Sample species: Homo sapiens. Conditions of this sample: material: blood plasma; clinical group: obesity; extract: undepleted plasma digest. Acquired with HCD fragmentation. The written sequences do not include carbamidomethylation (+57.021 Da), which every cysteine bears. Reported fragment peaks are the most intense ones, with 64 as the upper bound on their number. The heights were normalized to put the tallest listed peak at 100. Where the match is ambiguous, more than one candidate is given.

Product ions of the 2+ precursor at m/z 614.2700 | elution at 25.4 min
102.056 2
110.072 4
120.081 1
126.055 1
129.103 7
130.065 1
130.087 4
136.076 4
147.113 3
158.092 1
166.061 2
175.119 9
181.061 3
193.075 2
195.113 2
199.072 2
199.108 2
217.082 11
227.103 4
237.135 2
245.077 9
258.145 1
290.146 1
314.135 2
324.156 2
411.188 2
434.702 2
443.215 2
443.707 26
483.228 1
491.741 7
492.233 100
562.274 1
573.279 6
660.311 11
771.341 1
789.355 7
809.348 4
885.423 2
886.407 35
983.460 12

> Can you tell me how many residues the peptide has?
It contains 10 residues.

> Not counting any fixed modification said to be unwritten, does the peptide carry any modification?
Yes, deamidation on Q5.

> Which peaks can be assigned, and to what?
175.119 = y1+ +R, 290.146 = y2+ +D, 573.279 = y4+ +PW, 660.311 = y5+ +S, 789.355 = y6+ +Q(+0.98), 886.407 = y7+ +P, 443.707 = y7++, 983.460 = y8+ +P, 492.233 = y8++, 245.077 = b2+ +DE, 158.092 = y1-NH3+, 771.341 = y6-H2O+, 434.702 = y7-H2O++, 483.228 = y8-H2O++, 217.082 = a2+, 314.135 = a3+, 195.113 = int PP, 199.108 = int EP-CO, 227.103 = int EP, 324.156 = int EPP, 411.188 = int PPQ(+0.98)S, 102.056 = imm E

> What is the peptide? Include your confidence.
DEPPQ(+0.98)SPWDR (99%)

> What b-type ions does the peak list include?
b2.

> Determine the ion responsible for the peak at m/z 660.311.
m/z: 660.311 | Ion: y5+ | Description: the last 5 residues (SPWDR), charge 1+

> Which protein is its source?
Apolipoprotein A-I (APOA1, P02647), residues 25 to 34.